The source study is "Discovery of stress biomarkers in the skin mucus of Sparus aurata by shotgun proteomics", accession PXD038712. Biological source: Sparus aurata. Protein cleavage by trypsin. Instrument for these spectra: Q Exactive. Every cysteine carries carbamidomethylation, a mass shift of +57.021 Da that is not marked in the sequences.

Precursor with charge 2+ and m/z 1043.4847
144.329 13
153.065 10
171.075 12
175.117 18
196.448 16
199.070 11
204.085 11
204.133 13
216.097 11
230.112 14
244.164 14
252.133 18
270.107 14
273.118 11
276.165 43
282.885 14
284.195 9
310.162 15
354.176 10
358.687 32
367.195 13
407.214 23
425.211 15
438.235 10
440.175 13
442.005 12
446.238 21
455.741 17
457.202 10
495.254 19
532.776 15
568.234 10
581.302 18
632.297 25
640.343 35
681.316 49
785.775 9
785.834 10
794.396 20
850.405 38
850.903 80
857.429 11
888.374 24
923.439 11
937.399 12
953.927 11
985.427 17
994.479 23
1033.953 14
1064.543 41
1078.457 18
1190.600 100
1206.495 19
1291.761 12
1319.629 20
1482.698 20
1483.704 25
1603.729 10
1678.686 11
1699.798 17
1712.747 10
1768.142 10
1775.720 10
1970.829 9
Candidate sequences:
1. ESASTQYEPVAEIGEGAYGK: 99%
Modifications: none; Elemental formula: C90H136N22O35; Calculated mass: 2084.9538 Da; Share of listed intensity explained: 28%; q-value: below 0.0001; Protein: cyclin-dependent kinase (CDK6, A0A671TN83); Organism: Sparus aurata
Fragment ions: b2-H2O at 199.070, y2 at 204.133, b3-H2O at 270.107, y3 at 367.195, y4 at 438.235, y5 at 495.254, y7 at 681.316, y8 at 794.396, y9 at 923.439, y10 at 994.479, y12 at 1190.600, y13 at 1319.629, y14 at 1482.698, y14 iso1 at 1483.704